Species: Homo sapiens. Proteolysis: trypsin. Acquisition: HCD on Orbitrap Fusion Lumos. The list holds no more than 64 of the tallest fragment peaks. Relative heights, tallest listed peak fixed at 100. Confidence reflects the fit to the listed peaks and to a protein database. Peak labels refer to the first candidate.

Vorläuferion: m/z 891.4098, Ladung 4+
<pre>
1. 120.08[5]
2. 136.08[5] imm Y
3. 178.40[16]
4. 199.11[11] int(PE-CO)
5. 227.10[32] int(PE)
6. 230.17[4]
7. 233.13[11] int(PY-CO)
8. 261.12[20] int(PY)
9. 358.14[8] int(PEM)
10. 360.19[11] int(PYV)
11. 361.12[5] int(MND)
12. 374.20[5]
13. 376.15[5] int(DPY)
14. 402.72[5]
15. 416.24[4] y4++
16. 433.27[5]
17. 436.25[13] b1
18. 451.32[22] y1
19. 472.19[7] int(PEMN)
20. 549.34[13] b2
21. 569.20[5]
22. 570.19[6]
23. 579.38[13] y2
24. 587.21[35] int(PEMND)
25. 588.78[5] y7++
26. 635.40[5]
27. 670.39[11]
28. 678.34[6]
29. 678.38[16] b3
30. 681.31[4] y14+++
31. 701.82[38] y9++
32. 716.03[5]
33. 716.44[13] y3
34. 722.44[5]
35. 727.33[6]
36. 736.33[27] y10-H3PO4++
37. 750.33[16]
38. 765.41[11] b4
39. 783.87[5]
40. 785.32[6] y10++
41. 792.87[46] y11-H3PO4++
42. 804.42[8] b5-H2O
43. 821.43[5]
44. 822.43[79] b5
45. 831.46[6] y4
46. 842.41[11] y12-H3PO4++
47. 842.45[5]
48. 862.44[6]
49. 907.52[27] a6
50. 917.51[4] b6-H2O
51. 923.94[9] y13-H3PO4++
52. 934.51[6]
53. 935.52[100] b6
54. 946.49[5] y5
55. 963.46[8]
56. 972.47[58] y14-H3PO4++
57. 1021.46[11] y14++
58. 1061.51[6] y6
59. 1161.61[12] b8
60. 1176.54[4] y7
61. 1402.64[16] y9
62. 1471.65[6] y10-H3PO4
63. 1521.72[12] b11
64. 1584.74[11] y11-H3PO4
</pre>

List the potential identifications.
* [TMTpro]-MLESGLPEMNDPYVLS[Phospho]PEDDDDHQK[TMTpro] (prob. 99%)